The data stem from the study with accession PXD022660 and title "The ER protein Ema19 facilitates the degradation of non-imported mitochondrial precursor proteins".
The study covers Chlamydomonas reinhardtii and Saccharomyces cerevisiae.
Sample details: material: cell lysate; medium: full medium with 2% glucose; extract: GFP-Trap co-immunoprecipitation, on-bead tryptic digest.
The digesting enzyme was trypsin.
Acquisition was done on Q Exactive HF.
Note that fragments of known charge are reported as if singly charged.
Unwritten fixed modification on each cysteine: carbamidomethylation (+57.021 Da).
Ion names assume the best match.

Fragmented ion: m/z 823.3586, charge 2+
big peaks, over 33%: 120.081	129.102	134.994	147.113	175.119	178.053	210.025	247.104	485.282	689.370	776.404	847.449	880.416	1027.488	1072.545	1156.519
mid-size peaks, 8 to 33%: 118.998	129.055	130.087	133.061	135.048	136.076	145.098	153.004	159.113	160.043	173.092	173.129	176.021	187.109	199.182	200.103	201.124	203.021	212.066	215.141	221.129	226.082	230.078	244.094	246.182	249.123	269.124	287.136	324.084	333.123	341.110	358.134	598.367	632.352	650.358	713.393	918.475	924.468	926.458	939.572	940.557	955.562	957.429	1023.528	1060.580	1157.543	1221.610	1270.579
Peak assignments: 120.08 (imm(F)); 133.06 (y(1)); 200.10 (b(2)); 230.08 (y(2)-17); 247.10 (y(2)); 269.12 (b(3)-18); 287.14 (b(3)); 358.13 (y(3)-18); 632.35 (b(6)-18); 650.36 (b(6)); 880.42 (b(8)); 1027.49 (b(9)); 1156.52 (b(10)); 1270.58 (b(11))
Ranked matches:
  AQSIHIDDFENENN | confident
PTMs: none
Theoretical neutral mass: 1644.7016 Da
Bonds covered: 9 of 13
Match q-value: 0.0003
Protein: Protein virilizer (VIR1, P53185)
Residues: 896-909
Species: Saccharomyces cerevisiae
Observed mass: 1644.703 Da
Order not fixed by the main ion series: A1-Q2, I4-I6